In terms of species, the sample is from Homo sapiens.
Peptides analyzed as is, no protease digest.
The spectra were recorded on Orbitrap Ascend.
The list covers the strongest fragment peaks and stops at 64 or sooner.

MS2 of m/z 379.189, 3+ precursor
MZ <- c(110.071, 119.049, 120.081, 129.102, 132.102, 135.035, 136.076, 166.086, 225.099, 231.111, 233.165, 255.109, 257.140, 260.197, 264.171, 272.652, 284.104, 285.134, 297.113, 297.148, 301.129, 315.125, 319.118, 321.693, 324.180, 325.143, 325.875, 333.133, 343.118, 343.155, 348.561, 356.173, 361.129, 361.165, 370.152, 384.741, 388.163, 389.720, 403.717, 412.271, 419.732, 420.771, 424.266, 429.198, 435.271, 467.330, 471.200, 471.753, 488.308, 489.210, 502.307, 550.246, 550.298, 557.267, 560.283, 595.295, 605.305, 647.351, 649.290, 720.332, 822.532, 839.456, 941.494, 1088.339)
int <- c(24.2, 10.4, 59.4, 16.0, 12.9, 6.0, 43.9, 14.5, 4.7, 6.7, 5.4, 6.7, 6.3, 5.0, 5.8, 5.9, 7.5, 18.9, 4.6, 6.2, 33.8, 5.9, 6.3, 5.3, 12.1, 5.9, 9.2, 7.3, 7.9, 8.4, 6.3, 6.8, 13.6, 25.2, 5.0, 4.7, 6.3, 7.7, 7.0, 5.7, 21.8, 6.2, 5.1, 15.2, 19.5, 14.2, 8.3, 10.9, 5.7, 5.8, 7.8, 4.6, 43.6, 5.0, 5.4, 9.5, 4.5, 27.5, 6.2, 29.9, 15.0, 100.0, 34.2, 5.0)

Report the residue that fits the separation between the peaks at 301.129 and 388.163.
The separation is 87.034, consistent with serine (S) at residue mass 87.032.

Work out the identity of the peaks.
[(166.09, "y1"), (435.27, "y3"), (550.30, "y4"), (647.35, "y5"), (324.18, "y5 2+"), (301.13, "b2"), (388.16, "b3"), (489.21, "b4"), (429.20, "b7 2+"), (370.15, "b3-H2O"), (471.20, "b4-H2O"), (110.07, "H immonium"), (120.08, "F immonium"), (136.08, "Y immonium")]

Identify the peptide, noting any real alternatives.
YHSTPDRLF
Assignment confidence: 99%

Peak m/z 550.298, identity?
m/z 550.298 is assigned as y4, that is, the last 4 residues (DRLF), charge 1+.